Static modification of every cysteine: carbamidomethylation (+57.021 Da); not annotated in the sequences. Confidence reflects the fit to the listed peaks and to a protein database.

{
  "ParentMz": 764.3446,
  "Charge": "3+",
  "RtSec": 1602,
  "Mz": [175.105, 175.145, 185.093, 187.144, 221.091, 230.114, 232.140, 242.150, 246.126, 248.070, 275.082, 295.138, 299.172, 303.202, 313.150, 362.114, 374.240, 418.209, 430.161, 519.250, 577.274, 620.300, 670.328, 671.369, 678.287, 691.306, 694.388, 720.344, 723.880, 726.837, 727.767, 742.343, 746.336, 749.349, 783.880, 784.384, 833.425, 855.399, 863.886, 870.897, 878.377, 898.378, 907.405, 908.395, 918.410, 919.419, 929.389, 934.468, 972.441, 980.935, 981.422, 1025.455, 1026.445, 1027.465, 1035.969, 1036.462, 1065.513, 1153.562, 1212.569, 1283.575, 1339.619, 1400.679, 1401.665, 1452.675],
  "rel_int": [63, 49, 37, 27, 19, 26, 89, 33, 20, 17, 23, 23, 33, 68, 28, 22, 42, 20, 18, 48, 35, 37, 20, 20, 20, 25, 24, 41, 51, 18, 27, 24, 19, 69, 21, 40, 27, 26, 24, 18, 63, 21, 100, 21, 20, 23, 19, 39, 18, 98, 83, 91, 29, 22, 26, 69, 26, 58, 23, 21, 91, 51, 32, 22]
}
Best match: TTQFSCNLGEKFEETTADGR (prob. 99%)
Modifications: only the fixed ones
Calculated mass: 2290.0172 Da
Error: -2.3 ppm
Bonds covered: 14 of 19
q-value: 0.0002
Observed mass: 2290.012 Da
Order not fixed by the main ion series: T1-Q3, G9-E10, A17-D18, G19-R20
Fragment assignments: y16²⁺ (907.405); y17²⁺ (980.935); y12 (1339.619); y9 (1025.455); y2 (232.140); y7 (749.349); y18-NH3²⁺ (1036.462); y8 (878.377); a2 (175.105); y10 (1153.562); y5 (519.250); y14²⁺+i (784.384); b2-H2O (185.093); y6 (620.300); y10²⁺ (577.274); b3-H2O (313.150); internal TQ (230.114); y18-H2O²⁺ (1035.969); y15²⁺ (863.886); internal CN (275.082); internal SCN (362.114); y13 (1452.675); y14²⁺ (783.880); y4 (418.209); y17-NH3²⁺ (972.441); internal SC (248.070)

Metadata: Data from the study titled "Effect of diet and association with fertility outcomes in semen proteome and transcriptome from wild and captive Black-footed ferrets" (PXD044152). Sample source (organism): Mustela nigripes. Semen pellets lysed in RIPA buffer with protease/phosphatase inhibitors; S-Trap tryptic digestion; C18 nanoLC (60 min) on Orbitrap Exploris 480, data-dependent top-30 HCD acquisition; label-free quantification with MSFragger/IonQuant. Sample details: material: semen (pooled by diet group); method: C18 nanoLC 60 min, Orbitrap Exploris 480, data-dependent acquisition. The peptides come from proteins digested with trypsin.